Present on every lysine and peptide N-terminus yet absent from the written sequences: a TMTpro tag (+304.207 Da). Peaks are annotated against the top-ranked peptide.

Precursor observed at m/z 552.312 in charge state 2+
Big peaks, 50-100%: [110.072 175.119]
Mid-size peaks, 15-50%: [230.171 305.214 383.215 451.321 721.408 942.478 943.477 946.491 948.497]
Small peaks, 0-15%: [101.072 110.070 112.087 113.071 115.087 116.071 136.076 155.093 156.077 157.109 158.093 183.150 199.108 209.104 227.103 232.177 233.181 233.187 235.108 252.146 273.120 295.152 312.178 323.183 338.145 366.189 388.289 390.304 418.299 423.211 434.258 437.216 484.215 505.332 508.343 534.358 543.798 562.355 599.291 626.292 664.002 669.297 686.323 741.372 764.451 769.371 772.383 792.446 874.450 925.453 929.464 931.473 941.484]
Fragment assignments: 175.119: y1 +R; 312.178: y2 +H; 383.215: y3 +A; 599.291: y5 +SE; 686.323: y6 +S; 418.299: b1 +I; 505.332: b2 +S; 721.408: b4 +SE; 792.446: b5 +A; 157.109: y1-H2O; 158.093: y1-NH3; 295.152: y2-NH3; 366.189: y3-NH3; 669.297: y6-NH3; 390.304: a1; 764.451: a5; 543.798: parent-NH3(2+); 338.145: internal-EAH; 110.072: Imm-H; 112.087: Imm-R-NH3; 305.214: whole tag
Top candidate: ISSEAHR
Conf.: 95%
Alternatives: none found
Chemical formula: C40[13C]7H79N13[15N]2O15
Monoisotopic mass: 1102.6056 Da
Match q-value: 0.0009
Neutral mass: 1102.609 Da
Stretches of unproven order: S3-E4

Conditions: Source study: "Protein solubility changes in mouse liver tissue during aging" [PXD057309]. Species of origin: Mus musculus. The sample: run type: fraction series; material: liver; fraction: 22. Protein cleavage by trypsin. The measurements used Orbitrap Exploris 480 as the mass spectrometer and HCD for fragmentation.